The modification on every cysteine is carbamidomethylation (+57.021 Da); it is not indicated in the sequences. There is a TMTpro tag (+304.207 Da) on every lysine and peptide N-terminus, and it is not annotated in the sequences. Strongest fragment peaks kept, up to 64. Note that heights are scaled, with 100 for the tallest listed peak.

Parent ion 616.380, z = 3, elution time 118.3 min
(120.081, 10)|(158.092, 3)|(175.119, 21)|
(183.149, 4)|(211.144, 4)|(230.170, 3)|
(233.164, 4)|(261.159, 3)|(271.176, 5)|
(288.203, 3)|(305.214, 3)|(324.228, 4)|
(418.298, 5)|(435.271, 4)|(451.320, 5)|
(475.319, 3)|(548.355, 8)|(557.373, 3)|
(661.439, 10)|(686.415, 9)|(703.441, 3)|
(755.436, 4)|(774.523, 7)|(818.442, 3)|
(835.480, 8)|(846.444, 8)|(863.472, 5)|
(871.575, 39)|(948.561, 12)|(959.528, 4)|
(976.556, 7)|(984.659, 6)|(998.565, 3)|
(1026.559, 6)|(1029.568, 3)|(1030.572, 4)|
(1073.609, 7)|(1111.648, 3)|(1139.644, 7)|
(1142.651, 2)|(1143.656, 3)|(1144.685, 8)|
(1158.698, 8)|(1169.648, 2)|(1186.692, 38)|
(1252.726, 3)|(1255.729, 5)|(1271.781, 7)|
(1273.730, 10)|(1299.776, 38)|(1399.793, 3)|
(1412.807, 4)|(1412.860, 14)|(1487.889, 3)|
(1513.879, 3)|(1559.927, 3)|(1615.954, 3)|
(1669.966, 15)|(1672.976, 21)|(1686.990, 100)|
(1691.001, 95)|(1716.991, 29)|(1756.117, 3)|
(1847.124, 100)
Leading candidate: LRECLPLIIFLR (confidence 99%)
Monoisotopic mass: 1846.1187 Da
Explained intensity: 55%
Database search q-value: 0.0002
From protein: Small ribosomal subunit protein eS4 (Rps4x, P62702)
Organism: Mus musculus
Precursor neutral mass: 1846.118 Da
Assignments:
m/z 120.081: Imm-F
m/z 158.092: y1-NH3
m/z 175.119: y1
m/z 271.176: y2-NH3
m/z 288.203: y2
m/z 305.214: cleaved tag
m/z 324.228: int(LPL)
m/z 418.298: b1
m/z 435.271: y3
m/z 548.355: y4
m/z 557.373: b2-NH3
m/z 661.439: y5
m/z 686.415: b3-NH3
m/z 703.441: b3
m/z 774.523: y6
m/z 835.480: a4
m/z 846.444: b4-NH3
m/z 863.472: b4
m/z 871.575: y7
m/z 948.561: a5
m/z 959.528: b5-NH3
m/z 976.556: b5
m/z 984.659: y8
m/z 1073.609: b6
m/z 1144.685: y9
m/z 1158.698: a7
m/z 1186.692: b7
m/z 1255.729: y10-H2O
m/z 1271.781: a8
m/z 1273.730: y10
m/z 1299.776: b8
m/z 1412.807: y11-NH3
m/z 1412.860: b9
m/z 1559.927: b10
m/z 1847.124: parent

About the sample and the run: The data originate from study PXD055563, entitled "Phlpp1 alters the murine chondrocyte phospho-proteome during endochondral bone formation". The sample was taken from Mus musculus. Recorded for this sample: material: chondrocytes; extract: total protein (unenriched); fraction: 01. Protein digestion was performed with trypsin. Spectra were acquired on Orbitrap Fusion Lumos.